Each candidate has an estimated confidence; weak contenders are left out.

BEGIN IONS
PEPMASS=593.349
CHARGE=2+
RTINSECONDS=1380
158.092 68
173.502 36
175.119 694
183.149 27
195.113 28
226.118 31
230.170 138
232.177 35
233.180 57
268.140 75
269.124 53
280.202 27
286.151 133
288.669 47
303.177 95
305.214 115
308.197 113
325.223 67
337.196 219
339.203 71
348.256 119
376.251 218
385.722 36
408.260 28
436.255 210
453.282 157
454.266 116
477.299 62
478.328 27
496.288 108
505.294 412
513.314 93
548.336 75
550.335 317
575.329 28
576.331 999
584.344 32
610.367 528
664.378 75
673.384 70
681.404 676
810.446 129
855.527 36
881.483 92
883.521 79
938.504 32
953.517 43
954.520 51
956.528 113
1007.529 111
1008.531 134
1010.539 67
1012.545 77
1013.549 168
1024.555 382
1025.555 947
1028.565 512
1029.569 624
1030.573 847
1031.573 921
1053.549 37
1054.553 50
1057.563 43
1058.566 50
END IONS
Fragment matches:
- 576.331: b3
- 175.119: y1
- 681.404: y6
- 610.367: y5
- 505.294: b2
- 376.251: b1
- 436.255: internal-PPLQ
- 286.151: y2-NH3
- 810.446: y7
- 348.256: a1
- 305.214: intact tag
- 308.197: internal-PPL
- 496.288: y4-NH3
- 303.177: y2
- 513.314: y4
- 883.521: b6
- 664.378: y6-NH3
- 548.336: a3
- 339.203: internal-PLQ
- 673.384: b4
- 158.092: y1-NH3
- 477.299: a2
- 855.527: a6
- 584.344: prec-H2O++
Peptide matches: {"(+304.21)-AEAPPLQR": "99%"}
Formula: C46[13C]7H89N13[15N]2O15 | Calculated mass: 1184.6838 Da | Share of listed intensity explained: 43% | Bond coverage: 6 of 7 | Source protein: Interferon-inducible double-stranded RNA-dependent protein kinase activator A (Prkra, Q4V8C7) | Position in protein: 8-15 | Species: Rattus norvegicus

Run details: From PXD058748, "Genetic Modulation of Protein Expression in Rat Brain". Sample origin: Rattus norvegicus. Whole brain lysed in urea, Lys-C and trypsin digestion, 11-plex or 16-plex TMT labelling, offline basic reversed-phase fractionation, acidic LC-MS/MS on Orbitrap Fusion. Conditions of this sample: material: whole brain. Digestion enzyme: trypsin. Fragmentation: HCD; instrument: Orbitrap Fusion.